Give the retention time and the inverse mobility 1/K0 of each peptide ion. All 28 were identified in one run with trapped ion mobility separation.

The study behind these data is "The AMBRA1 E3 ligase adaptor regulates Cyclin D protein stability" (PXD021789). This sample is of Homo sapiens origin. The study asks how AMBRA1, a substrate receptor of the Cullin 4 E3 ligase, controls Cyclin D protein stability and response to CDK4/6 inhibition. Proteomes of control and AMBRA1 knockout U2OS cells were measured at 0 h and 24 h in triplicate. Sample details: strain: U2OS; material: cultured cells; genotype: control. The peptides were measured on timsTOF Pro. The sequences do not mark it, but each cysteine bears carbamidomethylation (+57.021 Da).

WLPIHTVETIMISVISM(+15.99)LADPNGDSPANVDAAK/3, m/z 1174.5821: 47.0 min, 1/K0 1.136
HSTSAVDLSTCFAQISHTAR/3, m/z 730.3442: 20.6 min, 1/K0 1.017
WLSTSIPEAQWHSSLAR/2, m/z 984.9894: 22.6 min, 1/K0 1.203
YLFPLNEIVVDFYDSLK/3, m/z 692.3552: 46.1 min, 1/K0 0.954
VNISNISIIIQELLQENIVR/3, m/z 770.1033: 46.8 min, 1/K0 0.988
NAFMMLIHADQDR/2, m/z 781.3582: 22.9 min, 1/K0 1.071
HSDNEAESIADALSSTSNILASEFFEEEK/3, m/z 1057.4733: 39.2 min, 1/K0 1.078
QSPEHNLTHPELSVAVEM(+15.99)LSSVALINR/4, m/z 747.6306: 29.1 min, 1/K0 1.042
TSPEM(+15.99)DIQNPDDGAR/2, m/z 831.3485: 9.4 min, 1/K0 1.030
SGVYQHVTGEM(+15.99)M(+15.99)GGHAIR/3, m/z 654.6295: 8.4 min, 1/K0 0.925
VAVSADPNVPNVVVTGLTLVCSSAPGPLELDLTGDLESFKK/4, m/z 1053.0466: 41.7 min, 1/K0 1.203
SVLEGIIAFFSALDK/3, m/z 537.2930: 47.0 min, 1/K0 0.878
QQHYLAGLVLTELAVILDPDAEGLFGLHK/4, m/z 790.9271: 46.6 min, 1/K0 0.984
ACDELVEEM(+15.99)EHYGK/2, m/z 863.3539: 11.9 min, 1/K0 1.092
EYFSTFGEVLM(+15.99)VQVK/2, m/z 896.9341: 29.1 min, 1/K0 1.133
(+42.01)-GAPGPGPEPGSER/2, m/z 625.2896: 10.5 min, 1/K0 0.958
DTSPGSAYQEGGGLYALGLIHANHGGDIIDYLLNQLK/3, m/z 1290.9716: 41.6 min, 1/K0 1.235
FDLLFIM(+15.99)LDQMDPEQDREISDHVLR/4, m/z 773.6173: 33.9 min, 1/K0 0.980
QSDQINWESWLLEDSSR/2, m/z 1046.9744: 31.0 min, 1/K0 1.192
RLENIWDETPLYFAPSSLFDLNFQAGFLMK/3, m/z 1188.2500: 44.1 min, 1/K0 1.129
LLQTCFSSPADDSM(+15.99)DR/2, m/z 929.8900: 16.5 min, 1/K0 1.113
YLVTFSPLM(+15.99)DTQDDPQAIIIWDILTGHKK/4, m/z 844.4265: 39.7 min, 1/K0 0.994
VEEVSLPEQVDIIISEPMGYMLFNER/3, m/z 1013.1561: 41.6 min, 1/K0 1.052
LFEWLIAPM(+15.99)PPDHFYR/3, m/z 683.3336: 31.4 min, 1/K0 0.869
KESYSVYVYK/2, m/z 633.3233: 12.0 min, 1/K0 0.946
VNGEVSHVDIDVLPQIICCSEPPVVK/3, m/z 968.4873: 30.2 min, 1/K0 1.163
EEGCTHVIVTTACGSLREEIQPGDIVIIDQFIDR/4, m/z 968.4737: 33.4 min, 1/K0 1.161
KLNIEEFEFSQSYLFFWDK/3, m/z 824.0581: 36.1 min, 1/K0 0.959